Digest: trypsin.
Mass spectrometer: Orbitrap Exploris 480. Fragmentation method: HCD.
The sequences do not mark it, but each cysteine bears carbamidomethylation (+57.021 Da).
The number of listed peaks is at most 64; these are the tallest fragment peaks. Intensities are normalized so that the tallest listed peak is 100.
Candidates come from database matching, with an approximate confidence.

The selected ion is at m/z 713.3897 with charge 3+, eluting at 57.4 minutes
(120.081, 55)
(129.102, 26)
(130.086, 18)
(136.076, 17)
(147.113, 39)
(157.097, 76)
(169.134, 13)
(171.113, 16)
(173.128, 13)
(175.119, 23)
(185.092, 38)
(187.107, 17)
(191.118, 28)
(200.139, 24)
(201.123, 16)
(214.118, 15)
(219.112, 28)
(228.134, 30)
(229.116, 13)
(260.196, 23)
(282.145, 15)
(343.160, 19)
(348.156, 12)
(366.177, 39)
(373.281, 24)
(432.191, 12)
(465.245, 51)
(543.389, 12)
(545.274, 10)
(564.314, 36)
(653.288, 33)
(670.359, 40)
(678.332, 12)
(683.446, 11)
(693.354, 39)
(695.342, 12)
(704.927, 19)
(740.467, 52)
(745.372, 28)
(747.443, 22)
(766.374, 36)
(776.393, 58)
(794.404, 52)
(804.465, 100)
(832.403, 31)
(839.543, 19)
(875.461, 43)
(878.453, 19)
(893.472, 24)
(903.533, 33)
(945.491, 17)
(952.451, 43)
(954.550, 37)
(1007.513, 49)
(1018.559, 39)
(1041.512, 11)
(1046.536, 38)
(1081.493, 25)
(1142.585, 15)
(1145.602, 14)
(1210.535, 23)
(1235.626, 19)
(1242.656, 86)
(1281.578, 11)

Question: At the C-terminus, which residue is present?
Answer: K = lysine.

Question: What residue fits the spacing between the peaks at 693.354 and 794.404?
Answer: Measured gap 101.050 versus residue mass 101.048: a match to threonine (T).

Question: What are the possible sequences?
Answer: VEHVVETVNLDVGGM[Oxidation]GIILK
Probability correct: 0.99
Not ruled out: n/a

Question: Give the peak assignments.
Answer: 147.113 [y1] | 260.196 [y2] | 373.281 [y3] | 543.389 [y5] | 747.443 [y7] | 804.465 [y8] | 903.533 [y9] | 1018.559 [y10] | 229.116 [b2] | 366.177 [b3] | 465.245 [b4] | 564.314 [b5] | 693.354 [b6] | 794.404 [b7] | 893.472 [b8] | 1007.513 [b9] | 1235.626 [b11] | 129.102 [y1-H2O] | 130.086 [y1-NH3] | 683.446 [y7-CH4SO] | 740.467 [y8-CH4SO] | 776.393 [b7-H2O] | 875.461 [b8-H2O] | 201.123 [a2] | 157.097 [int. VG] | 171.113 [int. GI] | 200.139 [int. NL-CO] | 214.118 [int. VN] | 228.134 [int. NL] | 343.160 [int. NLD]

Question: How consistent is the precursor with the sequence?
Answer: The expected m/z is 713.3890, making the error +0.9 ppm.